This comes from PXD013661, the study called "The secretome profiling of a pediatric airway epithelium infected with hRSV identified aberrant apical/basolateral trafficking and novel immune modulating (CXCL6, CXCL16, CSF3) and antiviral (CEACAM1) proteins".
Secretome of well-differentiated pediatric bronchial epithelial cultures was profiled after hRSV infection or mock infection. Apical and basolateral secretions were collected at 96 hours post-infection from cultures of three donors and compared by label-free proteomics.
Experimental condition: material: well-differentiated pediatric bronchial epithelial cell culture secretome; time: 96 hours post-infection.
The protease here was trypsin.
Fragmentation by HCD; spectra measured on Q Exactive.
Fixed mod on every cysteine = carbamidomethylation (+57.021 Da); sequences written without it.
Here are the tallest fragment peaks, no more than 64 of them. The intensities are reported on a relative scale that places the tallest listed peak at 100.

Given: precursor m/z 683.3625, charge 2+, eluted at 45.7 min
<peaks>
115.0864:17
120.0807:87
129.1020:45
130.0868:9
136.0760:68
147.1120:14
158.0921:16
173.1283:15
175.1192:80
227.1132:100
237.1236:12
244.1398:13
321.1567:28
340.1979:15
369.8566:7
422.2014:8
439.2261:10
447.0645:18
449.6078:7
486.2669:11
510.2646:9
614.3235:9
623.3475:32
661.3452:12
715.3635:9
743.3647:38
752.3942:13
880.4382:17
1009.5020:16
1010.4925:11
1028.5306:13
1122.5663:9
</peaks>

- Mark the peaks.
  136.0760 immonium Y; 158.0921 y1-NH3; 175.1192 y1; 227.1132 b2-NH3; 244.1398 b2; 321.1567 y2-NH3; 340.1979 b3-NH3; 422.2014 y3-NH3; 439.2261 y3; 486.2669 b4; 510.2646 y4; 614.3235 b5; 623.3475 y5; 743.3647 b6; 752.3942 y6; 880.4382 y7; 1009.5020 y8; 1028.5306 b9; 1122.5663 y9

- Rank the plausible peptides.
  1) SRLEQEIATYR (confidence 0.99)

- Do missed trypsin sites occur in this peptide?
  The number of missed sites is 1: after R2.

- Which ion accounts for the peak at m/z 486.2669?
  You are looking at b4 at m/z 486.2669, which corresponds to the first 4 residues (SRLE), charge 1+.

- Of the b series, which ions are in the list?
  b2, b4, b5, b6 and b9.